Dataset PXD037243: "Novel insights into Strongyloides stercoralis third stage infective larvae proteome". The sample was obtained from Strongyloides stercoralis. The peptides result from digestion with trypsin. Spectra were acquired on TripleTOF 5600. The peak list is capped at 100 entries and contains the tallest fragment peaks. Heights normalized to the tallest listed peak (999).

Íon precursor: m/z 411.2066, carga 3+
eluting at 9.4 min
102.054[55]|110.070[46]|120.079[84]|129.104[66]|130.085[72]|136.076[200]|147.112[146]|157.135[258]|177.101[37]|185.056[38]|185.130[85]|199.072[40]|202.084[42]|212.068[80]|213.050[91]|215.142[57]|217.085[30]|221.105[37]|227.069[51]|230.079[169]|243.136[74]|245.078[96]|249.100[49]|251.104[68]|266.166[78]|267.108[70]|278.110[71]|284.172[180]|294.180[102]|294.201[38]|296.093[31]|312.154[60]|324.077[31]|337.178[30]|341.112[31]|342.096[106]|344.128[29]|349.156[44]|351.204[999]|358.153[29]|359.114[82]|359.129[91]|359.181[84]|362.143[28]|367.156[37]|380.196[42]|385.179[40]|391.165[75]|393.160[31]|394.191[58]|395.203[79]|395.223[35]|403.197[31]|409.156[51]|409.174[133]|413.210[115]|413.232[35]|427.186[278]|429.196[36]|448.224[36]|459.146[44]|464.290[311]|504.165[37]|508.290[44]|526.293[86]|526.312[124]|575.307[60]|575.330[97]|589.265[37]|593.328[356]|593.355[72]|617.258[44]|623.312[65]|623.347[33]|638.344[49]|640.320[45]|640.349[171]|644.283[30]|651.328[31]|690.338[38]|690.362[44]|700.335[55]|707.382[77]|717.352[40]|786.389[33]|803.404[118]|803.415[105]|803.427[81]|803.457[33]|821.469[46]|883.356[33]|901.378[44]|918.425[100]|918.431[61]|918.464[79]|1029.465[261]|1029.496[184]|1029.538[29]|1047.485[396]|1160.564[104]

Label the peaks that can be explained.
102.05	Imm-E
110.07	Imm-H
129.10	y1-18
130.09	y1-17
136.08	Imm-Y
147.11	y1
157.14	a2
185.13	b2
284.17	y2
380.20	int(IEH)
395.20	y3-18
413.21	y3
429.20	b4
508.29	y4-18
526.29	y4
623.31	y5-17
640.35	y5
786.39	y6-17
803.40	y6
918.43	y7
1029.47	y8-18
1047.49	y8
1160.56	y9

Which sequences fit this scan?
ALEDYNIEHK (prob. 0.99)

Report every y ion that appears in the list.
y1, y2, y3, y4, y5, y6, y7, y8 and y9.

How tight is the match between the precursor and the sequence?
By calculation the m/z is 411.2033, which means an error of +8.0 ppm.

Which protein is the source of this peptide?
glutamate dehydrogenase [NAD(P)(+)] (A0AAF5I2Q4), residues 330 to 339 (other genes whose proteins hold it: 1).

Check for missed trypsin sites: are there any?
None were missed.